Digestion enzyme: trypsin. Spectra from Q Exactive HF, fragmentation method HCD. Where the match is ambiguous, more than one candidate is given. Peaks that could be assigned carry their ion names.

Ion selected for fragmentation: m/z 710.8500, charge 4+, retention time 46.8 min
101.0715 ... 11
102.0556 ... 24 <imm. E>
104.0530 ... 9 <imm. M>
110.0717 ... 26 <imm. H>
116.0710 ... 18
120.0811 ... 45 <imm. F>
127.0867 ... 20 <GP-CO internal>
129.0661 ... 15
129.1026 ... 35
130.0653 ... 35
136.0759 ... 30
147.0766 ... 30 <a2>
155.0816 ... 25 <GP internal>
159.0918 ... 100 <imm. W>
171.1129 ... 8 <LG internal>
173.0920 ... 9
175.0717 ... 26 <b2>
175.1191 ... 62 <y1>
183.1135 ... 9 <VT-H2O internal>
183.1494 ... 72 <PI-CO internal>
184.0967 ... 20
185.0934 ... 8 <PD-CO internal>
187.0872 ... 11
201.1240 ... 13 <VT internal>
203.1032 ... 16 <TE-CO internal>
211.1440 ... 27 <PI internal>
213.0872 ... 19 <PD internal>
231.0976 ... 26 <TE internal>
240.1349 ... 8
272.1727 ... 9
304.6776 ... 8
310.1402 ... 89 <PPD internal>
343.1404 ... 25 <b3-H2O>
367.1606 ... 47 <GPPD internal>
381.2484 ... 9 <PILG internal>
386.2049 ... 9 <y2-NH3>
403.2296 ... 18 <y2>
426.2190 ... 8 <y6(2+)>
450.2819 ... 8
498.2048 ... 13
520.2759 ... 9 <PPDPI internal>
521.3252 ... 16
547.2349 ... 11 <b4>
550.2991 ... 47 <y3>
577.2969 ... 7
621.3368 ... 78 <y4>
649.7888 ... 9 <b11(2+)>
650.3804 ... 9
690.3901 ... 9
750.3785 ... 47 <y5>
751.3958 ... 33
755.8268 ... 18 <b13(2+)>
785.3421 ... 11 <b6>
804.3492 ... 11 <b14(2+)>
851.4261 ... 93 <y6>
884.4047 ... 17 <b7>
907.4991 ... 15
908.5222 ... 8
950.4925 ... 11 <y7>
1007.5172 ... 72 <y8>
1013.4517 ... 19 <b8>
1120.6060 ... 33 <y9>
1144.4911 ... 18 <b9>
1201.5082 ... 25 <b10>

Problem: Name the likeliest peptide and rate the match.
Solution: SSWWTHVEMGPPDPILGVTEAFK[+100.0160]R
P(correct): 0.90

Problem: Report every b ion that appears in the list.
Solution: b2, b4, b6, b7, b8, b9, b10, b11, b13 and b14.

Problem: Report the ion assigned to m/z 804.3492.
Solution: m/z 804.3492 = b14(2+); the first 14 residues (SSWWTHVEMGPPDP), charge 2+.

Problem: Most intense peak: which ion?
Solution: Peak at m/z 159.0918, assigned imm. W: the immonium ion of tryptophan.